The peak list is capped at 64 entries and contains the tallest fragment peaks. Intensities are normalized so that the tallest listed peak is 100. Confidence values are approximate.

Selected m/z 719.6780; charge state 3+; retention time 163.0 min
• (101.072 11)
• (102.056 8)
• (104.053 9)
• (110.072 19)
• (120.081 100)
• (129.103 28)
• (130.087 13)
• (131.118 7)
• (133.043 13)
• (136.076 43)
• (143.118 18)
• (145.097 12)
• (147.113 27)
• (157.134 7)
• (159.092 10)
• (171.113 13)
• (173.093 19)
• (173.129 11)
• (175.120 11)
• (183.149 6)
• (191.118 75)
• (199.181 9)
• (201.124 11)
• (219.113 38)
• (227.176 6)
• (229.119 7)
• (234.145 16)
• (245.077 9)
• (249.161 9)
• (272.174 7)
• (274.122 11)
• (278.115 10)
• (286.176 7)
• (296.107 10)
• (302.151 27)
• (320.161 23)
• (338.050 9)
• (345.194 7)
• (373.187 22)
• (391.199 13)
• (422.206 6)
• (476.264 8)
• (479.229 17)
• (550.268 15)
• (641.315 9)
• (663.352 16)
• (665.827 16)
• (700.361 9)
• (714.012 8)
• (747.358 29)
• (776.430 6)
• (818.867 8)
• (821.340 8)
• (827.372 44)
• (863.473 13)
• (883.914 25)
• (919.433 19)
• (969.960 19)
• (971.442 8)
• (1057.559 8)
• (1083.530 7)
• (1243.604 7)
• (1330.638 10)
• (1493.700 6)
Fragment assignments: 147.113 -> y1, 234.145 -> y2, 422.206 -> y4, 479.229 -> y5, 550.268 -> y6, 663.352 -> y7, 776.430 -> y8, 863.473 -> y9, 1057.559 -> y11, 1243.604 -> y13, 1330.638 -> y14, 665.827 -> y14++, 1493.700 -> y15, 747.358 -> y15++, 883.914 -> y17++, 919.433 -> y18++, 969.960 -> y19++, 219.113 -> b2, 320.161 -> b3, 391.199 -> b4, 827.372 -> b7, 129.103 -> y1-H2O, 130.087 -> y1-NH3, 818.867 -> y16-NH3++, 302.151 -> b3-H2O, 373.187 -> b4-H2O, 191.118 -> a2, 714.012 -> prec-NH3+++, 145.097 -> internal TA-CO, 173.093 -> internal TA, 173.129 -> internal SI-CO, 199.181 -> internal IL-CO, 201.124 -> internal SI, 227.176 -> internal IL, 274.122 -> internal LC[+57.0215], 286.176 -> internal TAL, 104.053 -> immonium M, 110.072 -> immonium H, 120.081 -> immonium F, 133.043 -> immonium C(cam), 136.076 -> immonium Y
Putative IDs:
- AFTALC[+57.0215]YSADGHSILAGGMSK [secure, 99%]
Elemental formula: C93H145N25O30S2 | Explained intensity: 80% | Bonds covered: 15 of 20 | Protein match: Periodic tryptophan protein 2 homolog (PWP2, Q15269) | Taxon: Homo sapiens | Residues whose order the peaks leave open: A1-F2, L5-C6, A9-D10, G11-H12, G18-M19

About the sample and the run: Taxon: Homo sapiens. The enzyme used for digestion was trypsin. Fragmentation technique: HCD.